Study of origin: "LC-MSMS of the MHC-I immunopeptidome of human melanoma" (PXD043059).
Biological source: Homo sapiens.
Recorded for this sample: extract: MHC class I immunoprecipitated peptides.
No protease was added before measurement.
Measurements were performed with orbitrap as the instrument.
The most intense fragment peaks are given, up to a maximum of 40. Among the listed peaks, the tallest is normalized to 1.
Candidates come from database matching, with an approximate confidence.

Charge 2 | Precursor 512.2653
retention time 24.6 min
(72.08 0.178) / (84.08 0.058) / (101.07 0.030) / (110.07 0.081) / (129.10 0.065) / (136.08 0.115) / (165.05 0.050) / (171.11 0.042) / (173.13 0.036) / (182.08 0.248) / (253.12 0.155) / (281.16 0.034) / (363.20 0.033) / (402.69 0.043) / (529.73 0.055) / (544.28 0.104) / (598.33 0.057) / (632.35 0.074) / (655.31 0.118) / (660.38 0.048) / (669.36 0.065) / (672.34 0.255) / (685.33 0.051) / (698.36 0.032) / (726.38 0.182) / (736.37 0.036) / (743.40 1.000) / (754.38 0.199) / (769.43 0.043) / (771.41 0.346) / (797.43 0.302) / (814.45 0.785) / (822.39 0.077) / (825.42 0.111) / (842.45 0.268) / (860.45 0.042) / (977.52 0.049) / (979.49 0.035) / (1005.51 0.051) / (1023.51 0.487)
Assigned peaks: 72.08 [immonium V], 84.08 [immonium K-17], 101.07 [immonium Q], 136.08 [immonium Y], 182.08 [y1], 253.12 [y2], 544.28 [b5], 655.31 [b6-17], 672.34 [b6], 754.38 [b7-17], 771.41 [b7], 814.45 [a8], 825.42 [b8-17], 842.45 [b8], 1023.51 [precursor]
Suggested sequence: SGRKDQVAY
Estimated probability: 99%
Chemical formula: C43H70N14O15; Calculated mass: 1022.5145 Da; Intensity explained: 57%; Cleavages seen: 4 of 8; Species: Homo sapiens